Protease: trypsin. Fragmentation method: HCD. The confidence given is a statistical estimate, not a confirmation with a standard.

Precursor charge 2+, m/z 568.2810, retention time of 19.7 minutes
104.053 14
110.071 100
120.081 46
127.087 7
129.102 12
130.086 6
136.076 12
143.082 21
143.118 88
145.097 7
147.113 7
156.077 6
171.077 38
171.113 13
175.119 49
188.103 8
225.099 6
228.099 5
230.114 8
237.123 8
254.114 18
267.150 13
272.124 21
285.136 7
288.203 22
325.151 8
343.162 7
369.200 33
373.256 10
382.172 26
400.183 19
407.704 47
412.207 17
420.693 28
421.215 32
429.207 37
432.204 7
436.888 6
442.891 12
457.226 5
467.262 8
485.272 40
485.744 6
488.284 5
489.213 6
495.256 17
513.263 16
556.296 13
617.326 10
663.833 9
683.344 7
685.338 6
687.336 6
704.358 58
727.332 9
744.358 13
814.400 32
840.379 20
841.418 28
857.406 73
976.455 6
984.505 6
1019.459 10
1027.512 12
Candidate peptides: {"FFHSEDVVR": "99%"}
Modified residues: none
Molecular formula: C52H74N14O15
Monoisotopic mass: 1134.5458 Da
Mass error: +1.4 ppm
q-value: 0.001
Precursor neutral mass: 1134.547 Da
Peptide ends: one end was not made by the enzyme
Labelled peaks:
* 175.119 = y1+
* 373.256 = y3+
* 488.284 = y4+
* 617.326 = y5+
* 704.358 = y6+
* 841.418 = y7+
* 421.215 = y7++
* 432.204 = b3+
* 687.336 = y6-NH3+
* 412.207 = y7-H2O++
* 485.744 = y8-H2O++
* 267.150 = a2+
* 110.071 = imm. H
* 120.081 = imm. F